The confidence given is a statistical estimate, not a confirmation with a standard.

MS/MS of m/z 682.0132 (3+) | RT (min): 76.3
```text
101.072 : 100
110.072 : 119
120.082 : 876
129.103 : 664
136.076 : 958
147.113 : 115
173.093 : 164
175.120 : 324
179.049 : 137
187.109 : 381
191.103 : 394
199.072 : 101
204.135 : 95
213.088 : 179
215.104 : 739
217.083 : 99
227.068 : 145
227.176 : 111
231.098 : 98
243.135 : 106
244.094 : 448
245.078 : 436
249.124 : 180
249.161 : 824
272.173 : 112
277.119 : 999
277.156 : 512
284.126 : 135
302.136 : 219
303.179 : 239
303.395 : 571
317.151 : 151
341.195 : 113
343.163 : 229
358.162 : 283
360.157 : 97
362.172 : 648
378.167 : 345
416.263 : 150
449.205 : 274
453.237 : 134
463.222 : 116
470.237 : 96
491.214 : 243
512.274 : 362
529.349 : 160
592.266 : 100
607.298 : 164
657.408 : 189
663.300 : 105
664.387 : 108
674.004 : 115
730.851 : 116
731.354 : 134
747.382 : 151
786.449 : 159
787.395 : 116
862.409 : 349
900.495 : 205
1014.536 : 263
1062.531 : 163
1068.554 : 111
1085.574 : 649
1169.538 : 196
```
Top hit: EDLILYKDGVYQHEHGK
ID confidence: 99%
Modifications: none
Formula: C92H138N24O29
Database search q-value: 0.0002
From protein: Cathepsin B, isoform A (CtsB, Q9VY87)
Position in protein: 263-279
Species: Drosophila melanogaster
Neutral mass: 2043.018 Da
Residues the ladder does not order: E1-D2, Y6-K7, D8-Q12
Fragment ions: 147.11: y1 +K, 204.14: y2 +G, 341.20: y3 +H, 470.24: y4 +E, 607.30: y5 +H, 1169.54: y10, 730.85: y12^2+ +YK, 787.40: y13^2+ +L, 245.08: b2 +ED, 358.16: b3 +L, 129.10: y1-18, 187.11: y2-17, 227.07: b2-18, 453.24: b4-18, 217.08: a2, 101.07: imm. Q, 110.07: imm. H, 136.08: imm. Y, 731.35: y12^2+ isotope

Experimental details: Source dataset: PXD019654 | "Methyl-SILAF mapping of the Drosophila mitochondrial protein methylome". Taxon: Drosophila melanogaster. The proteins underwent trypsin digestion. Fragmentation by HCD.